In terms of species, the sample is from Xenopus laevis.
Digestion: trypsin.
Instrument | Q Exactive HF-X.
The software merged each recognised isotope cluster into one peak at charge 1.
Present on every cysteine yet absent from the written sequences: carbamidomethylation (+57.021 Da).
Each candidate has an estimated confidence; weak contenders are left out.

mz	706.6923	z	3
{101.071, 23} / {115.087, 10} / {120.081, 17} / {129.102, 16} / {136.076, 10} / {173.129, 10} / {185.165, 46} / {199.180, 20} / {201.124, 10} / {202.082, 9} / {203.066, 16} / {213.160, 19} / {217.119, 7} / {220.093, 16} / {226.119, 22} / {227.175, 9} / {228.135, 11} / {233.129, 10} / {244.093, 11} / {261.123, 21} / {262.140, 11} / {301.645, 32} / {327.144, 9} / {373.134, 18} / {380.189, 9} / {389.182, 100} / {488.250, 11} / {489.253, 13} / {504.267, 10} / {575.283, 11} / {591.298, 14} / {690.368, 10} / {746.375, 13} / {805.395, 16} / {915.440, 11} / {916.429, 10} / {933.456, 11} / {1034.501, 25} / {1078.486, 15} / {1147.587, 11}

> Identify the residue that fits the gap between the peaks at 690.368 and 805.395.
gap=115.027; residue=aspartate (D); residue mass=115.027

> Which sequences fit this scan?
LLNEEFPQLTQDVSLEDK
Confidence: firm
Runners-up: none in contention

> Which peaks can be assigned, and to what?
y(2) (262.14), y(4) (504.27), y(5) (591.30), y(6) (690.37), y(7) (805.40), y(8) (933.46), y(9) (1034.50), y(10) (1147.59), b(2) (227.18), b(6) (746.38), y(1)-H2O (129.10), y(8)-H2O (915.44), y(8)-NH3 (916.43), a(2) (199.18), internal NEE (373.13), immonium Q (101.07), immonium F (120.08)

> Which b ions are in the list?
b2 and b6.